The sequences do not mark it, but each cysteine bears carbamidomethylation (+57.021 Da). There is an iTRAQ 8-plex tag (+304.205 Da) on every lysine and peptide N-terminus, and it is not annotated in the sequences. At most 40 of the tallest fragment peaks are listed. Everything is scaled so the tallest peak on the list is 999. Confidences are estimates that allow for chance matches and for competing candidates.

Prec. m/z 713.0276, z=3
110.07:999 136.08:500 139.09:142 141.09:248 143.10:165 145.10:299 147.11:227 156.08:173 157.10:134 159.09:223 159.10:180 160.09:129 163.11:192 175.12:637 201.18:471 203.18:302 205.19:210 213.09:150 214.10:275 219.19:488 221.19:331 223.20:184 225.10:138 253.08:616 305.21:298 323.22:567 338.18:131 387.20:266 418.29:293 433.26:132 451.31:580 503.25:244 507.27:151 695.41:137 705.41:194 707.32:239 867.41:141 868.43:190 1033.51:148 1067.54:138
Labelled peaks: Imm-H (110.07) | y1 (175.12) | b6^2 (503.25) | b2 (507.27) | b5 (868.43) | y9 (1033.51)
Candidate: SDVFN(+0.98)HVQINVGEMSR (prob. 35%)

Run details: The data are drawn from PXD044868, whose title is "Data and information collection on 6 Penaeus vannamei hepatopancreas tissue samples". Derived from Penaeus vannamei. Conditions of this sample: material: hepatopancreas; treatment: white spot syndrome virus infection; time: 12 h post infection. Digest: trypsin. The measurements were made on Q Exactive HF.